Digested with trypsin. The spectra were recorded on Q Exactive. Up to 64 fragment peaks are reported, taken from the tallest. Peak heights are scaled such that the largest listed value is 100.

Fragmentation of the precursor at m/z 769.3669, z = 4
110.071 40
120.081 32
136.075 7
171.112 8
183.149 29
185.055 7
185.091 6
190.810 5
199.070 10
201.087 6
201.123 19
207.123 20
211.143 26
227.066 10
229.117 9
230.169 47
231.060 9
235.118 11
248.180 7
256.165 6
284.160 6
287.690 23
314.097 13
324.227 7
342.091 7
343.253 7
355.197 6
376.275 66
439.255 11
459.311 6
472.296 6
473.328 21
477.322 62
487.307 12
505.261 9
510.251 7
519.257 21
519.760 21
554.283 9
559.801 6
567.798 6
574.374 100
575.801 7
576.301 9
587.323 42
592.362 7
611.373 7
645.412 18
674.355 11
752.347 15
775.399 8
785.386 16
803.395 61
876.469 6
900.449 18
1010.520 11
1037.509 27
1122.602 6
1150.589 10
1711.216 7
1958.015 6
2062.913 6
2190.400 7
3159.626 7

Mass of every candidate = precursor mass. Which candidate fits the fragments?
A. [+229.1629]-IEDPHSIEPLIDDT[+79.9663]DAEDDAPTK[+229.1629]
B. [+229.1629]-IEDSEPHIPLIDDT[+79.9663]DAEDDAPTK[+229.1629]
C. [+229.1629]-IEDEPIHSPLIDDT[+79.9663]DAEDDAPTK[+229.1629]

Candidate B: [+229.1629]-IEDSEPHIPLIDDT[+79.9663]DAEDDAPTK[+229.1629].

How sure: 99%
Peak labels: y3 574.374, y1 376.275, y2 477.322, b5 803.395, cleaved tag 230.169, b3 587.323, imm. H 110.071, int(IP-CO) 183.149, b7 1037.509, int(IP) 211.143, y3++ 287.690, b7++ iso1 519.760, b7++ 519.257, int(PH-CO) 207.123, int(ID-CO) 201.123, b6 900.449, y4 645.412, b5-H2O 785.386, int(PLID) 439.255, int(PH) 235.118, b4 674.355, b8 1150.589, int(PLIDD) 554.283, b8++ iso1 576.301, int(DD) 231.060, int(ID) 229.117, a5 775.399, int(IPL) 324.227, b1 343.253, b7-H2O++ 510.251, b8++ 575.801, b2 472.296, int(AE) 201.087, y2-H2O 459.311, a8 1122.602